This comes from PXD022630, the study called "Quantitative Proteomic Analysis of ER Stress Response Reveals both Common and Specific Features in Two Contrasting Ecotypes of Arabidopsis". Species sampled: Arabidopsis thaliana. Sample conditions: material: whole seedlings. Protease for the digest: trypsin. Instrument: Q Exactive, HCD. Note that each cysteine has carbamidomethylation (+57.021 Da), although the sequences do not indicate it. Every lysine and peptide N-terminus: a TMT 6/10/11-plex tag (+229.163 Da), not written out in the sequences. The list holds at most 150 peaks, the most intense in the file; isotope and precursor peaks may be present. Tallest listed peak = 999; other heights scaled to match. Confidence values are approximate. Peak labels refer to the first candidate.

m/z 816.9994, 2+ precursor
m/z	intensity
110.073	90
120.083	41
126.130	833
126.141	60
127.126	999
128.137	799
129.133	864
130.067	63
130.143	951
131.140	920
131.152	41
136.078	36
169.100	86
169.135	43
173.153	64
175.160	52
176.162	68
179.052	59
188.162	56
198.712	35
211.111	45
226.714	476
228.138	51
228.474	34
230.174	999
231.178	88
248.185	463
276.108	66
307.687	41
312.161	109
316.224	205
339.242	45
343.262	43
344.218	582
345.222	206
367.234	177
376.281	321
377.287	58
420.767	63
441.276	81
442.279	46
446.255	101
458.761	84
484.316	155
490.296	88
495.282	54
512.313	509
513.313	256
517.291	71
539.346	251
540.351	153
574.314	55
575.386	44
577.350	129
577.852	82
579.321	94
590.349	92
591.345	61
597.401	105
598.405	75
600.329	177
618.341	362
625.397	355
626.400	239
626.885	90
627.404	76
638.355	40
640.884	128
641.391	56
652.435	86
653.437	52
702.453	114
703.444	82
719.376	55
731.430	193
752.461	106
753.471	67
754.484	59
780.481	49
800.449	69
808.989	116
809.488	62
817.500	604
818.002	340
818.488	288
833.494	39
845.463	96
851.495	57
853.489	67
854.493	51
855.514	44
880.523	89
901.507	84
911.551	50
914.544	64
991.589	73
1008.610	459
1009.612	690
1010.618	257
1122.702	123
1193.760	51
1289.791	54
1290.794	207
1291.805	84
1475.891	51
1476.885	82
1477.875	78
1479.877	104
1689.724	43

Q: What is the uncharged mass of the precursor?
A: 1631.984 Da [(m/z − 1.00728) × 2].

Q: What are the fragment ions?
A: 126.130 reporter | 127.126 reporter | 128.137 reporter | 129.133 reporter | 130.143 reporter | 131.140 reporter | 131.152 reporter | 136.078 Imm-Y | 230.174 whole tag | 231.178 whole tag isotope | 316.224 a1 | 344.218 b1 | 345.222 b1 isotope | 376.281 y1 | 377.287 y1 isotope | 441.276 b2 | 442.279 b2 isotope | 484.316 a3 | 495.282 b3-NH3 | 512.313 b3 | 513.313 b3 isotope | 539.346 y2 | 540.351 y2 isotope | 597.401 a4 | 598.405 a4 isotope | 625.397 b4 | 626.400 b4 isotope | 627.404 b4 2nd isotope | 652.435 y3 | 653.437 y3 isotope | 880.523 b7 | 911.551 y6 | 991.589 y7-NH3 | 1008.610 y7 | 1289.791 y10

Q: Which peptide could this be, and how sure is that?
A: NPALPGTTLYK [0.99]

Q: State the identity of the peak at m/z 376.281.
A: Peak at m/z 376.281, assigned y1: the last residue (K), charge 1+.